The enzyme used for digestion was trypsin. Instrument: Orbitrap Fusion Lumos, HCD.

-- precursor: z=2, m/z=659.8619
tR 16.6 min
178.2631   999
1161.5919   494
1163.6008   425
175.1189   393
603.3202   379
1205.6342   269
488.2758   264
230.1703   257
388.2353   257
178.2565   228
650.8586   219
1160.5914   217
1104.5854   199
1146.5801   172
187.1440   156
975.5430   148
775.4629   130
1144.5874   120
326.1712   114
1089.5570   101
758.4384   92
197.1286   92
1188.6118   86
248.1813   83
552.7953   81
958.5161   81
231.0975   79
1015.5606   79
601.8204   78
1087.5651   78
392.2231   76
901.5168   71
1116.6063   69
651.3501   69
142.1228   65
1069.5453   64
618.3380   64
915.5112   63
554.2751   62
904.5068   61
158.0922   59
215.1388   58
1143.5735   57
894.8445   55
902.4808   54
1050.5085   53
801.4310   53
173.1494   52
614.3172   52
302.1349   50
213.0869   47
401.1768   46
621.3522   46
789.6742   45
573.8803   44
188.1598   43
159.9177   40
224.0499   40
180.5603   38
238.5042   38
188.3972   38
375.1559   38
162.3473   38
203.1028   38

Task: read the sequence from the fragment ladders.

For precursor m/z 659.8619 and charge 2+: neutral mass 1317.709 Da.

Beginning at water plus a proton (19.018), read the y ions from the C-terminus:
y1 175.1189: +156.1011 = R
y 775.4629: +600.3440 = a gap, not read here
y 904.5068: +129.0439 = E
y 975.5430: +71.0362 = A
y 1104.5854: +129.0424 = E
y 1205.6342: +101.0488 = T
How far from the last y ion to MH+? 113.08 = L/I

The b series goes from the N-terminus, and its starting value is a proton (1.007):
b2 215.1388: +214.1315 = a mass that would fit L/I + T
b 901.5168: +686.3780 = a gap, not read here
b 1015.5606: +114.0438 = N
From the last b ion up to MH+ less water: 285.15 = a mass that would fit E + R, or V + W

b 901.5168 plus y 775.4629 differs from the neutral mass plus two protons by 357.26 = K(+229.16)
b 1015.5606 plus y 175.1189 differs from the neutral mass plus two protons by 129.04 = E

Peptide match ITEAEK[TMT6plex]NER; calc. mass 1317.709 Da. The steps do not tell L from I, so the letters chosen there are not shown by the ladders.

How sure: 99%
What each peak is: 175.1189 y1 | 603.3202 y8^2 | 1205.6342 y8 | 488.2758 y6^2 | 230.1703 tag ion | 388.2353 y4^2 | 650.8586 p-H2O^2 | 1104.5854 y7 | 187.1440 a2 | 975.5430 y6 | 775.4629 y4 | 326.1712 b3-H2O | 758.4384 y4-NH3 | 197.1286 b2-H2O | 1188.6118 y8-NH3 | 552.7953 y7^2 | 958.5161 y6-NH3 | 231.0975 internal TE | 1015.5606 b7 | 1087.5651 y7-NH3 | 901.5168 b6 | 651.3501 p-NH3^2 | 904.5068 y5 | 158.0922 y1-NH3 | 215.1388 b2 | 302.1349 internal TEA | 213.0869 internal TE-H2O | 401.1768 y3-NH3 | 203.1028 internal TE-CO